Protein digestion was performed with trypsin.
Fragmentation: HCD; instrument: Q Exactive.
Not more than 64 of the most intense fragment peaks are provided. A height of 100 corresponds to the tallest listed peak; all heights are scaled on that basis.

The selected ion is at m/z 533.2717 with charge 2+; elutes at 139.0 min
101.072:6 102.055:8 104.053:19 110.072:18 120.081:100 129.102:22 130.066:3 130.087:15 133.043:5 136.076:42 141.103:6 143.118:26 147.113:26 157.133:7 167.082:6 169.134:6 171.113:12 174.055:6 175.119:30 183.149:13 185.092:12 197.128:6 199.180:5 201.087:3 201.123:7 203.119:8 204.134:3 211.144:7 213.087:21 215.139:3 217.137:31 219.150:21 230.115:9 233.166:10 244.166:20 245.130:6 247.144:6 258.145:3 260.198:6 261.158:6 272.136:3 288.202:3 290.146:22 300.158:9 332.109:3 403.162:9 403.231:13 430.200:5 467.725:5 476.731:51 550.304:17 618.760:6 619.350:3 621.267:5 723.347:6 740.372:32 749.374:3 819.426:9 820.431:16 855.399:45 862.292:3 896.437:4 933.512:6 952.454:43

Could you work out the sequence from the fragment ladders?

With m/z 533.2717 and charge 2+, the precursor has a neutral mass of 1064.529 Da.

The y ions, taken from the C-terminus, build up from water plus a proton (19.018):
y1 175.119: +156.101 = R
y2 290.146: +115.027 = D
y3 403.231: +113.085 = L/I
y4 550.304: +147.073 = F
y5 740.372: +190.068 = W(+3.99)
y6 855.399: +115.027 = D
y7 952.454: +97.055 = P
MH+ minus the last y ion: 113.08 = L/I

Answer: the peptide is IPDW(+3.99)FLDR, with calculated mass 1064.529 Da. The ladders do not distinguish L from I.

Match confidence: 90%
Ion assignments: 120.081 imm F | 175.119 y1 | 183.149 a2 | 185.092 int(PD-CO) | 211.144 b2 | 213.087 int(PD) | 233.166 int(FL-CO) | 261.158 int(FL) | 272.136 y2-H2O | 290.146 y2 | 403.162 int(PDW(+3.99)) | 403.231 y3 | 467.725 y7-H2O 2+ | 476.731 y7 2+ | 550.304 y4 | 723.347 y5-NH3 | 740.372 y5 | 855.399 y6 | 952.454 y7